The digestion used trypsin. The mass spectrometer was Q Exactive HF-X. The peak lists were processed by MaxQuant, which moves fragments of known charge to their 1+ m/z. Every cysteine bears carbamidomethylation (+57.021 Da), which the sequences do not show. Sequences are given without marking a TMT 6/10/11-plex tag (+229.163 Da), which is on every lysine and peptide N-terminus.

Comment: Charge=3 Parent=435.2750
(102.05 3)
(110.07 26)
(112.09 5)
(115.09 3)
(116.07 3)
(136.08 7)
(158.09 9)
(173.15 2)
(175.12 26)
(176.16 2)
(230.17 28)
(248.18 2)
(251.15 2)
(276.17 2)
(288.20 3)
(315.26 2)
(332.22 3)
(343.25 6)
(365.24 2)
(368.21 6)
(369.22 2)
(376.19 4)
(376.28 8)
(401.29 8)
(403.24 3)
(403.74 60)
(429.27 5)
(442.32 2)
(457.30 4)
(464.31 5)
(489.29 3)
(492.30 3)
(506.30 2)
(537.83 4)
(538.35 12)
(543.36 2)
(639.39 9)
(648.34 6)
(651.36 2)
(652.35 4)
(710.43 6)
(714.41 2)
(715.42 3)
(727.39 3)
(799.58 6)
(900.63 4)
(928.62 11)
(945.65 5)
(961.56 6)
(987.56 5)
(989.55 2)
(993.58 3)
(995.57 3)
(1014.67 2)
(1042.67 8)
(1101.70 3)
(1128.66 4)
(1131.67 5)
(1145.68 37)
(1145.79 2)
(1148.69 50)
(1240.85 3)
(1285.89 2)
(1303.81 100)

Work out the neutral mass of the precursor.
1302.803 Da, found by subtracting 1.00728 from the m/z and multiplying the difference by 3.

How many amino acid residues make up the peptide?
Residues: 7.

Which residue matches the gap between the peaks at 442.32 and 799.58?
gap=357.26; residue=lysine (K) with a TMT 6/10/11-plex tag; residue mass=357.26

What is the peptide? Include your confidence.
{"LVKENSR": 0.98}

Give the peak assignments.
ion	m/z
E immonium	102.05
R-NH3 immonium	112.09
y1-NH3+	158.09
y1+	175.12
whole tag	230.17
a1+	315.26
b1+	343.25
y3+	376.19
precursor-H2O+++	429.27
b2+	442.32
b3+	799.58
a4+	900.63
b4+	928.62
y6+	961.56
a5+	1014.67
b5+	1042.67
precursor+	1303.81

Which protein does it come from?
TNFAIP3-interacting protein 1 (TNIP1, Q15025), residues 28 to 34.